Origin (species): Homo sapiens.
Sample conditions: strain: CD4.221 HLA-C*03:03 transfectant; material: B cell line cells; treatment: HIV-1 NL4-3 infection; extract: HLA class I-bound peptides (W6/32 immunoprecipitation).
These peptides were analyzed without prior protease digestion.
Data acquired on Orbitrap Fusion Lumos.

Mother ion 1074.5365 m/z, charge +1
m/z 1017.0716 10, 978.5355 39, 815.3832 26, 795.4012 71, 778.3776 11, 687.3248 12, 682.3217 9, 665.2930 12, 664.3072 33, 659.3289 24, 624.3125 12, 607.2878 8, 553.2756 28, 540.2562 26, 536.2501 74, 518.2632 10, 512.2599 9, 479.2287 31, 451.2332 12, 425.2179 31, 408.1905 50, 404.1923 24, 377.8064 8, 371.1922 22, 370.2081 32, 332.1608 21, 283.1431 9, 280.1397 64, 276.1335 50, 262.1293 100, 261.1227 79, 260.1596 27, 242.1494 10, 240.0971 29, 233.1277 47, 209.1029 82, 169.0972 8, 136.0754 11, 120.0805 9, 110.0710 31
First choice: HAAPYFQQL - very high, 99%
Chemical formula: C51H71N13O13 | Theoretical neutral mass: 1073.5294 Da | Error: -0.2 ppm | Cleavages seen: 5 of 8 | Taxon: Homo sapiens | Neutral mass: 1073.529 Da | Residues whose order the peaks leave open: H1-A2, P4-Y5, Q8-L9
Labelled peaks: {"260.1596": "y2", "795.4012": "y6", "209.1029": "b2", "280.1397": "b3", "540.2562": "b5", "687.3248": "b6", "815.3832": "b7", "242.1494": "y2-H2O", "370.2081": "y3-H2O", "518.2632": "y4-NH3", "778.3776": "y6-NH3", "512.2599": "a5", "659.3289": "a6", "332.1608": "int. APY", "404.1923": "int. FQQ", "408.1905": "int. PYF", "479.2287": "int. APYF", "536.2501": "int. PYFQ", "664.3072": "int. PYFQQ", "110.0710": "H immonium", "120.0805": "F immonium", "136.0754": "Y immonium"}